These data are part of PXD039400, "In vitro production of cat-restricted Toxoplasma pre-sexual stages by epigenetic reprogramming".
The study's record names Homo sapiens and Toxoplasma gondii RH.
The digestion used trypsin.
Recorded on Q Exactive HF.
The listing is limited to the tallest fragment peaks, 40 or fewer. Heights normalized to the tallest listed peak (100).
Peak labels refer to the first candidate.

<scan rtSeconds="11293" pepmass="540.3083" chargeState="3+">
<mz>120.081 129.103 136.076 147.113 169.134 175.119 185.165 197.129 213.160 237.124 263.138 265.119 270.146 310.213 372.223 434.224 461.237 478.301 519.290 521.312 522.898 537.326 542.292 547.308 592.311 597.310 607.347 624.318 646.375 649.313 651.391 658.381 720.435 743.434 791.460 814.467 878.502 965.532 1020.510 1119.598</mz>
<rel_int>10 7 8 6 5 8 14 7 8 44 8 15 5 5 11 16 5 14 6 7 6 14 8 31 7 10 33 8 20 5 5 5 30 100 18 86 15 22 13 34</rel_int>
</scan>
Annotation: F immonium 120.08, y1-H2O 129.10, y1 147.11, a2 185.17, b2 213.16, internal AIEF 461.24, y4 478.30, y5 607.35, y6 720.44, y7 791.46, y8 878.50, y9 965.53, y11 1119.60
Candidate: IVTSVGPSSAIEFALK
Estimated probability: 0.99
PTMs: none | Elemental formula: C74H123N17O23 | Precursor error: +3.3 ppm | Explained intensity: 32% | Backbone bonds with an ion: 9 of 15 | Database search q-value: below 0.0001 | Protein match: DJ-1 family protein (BN1205_031580, B9PZH8) | Residues: 219-234 | Protein's organism: Toxoplasma gondii | Observed mass: 1617.903 Da | Order taken from the database: I1-V2, T3-V5, G6-P7, F13-L15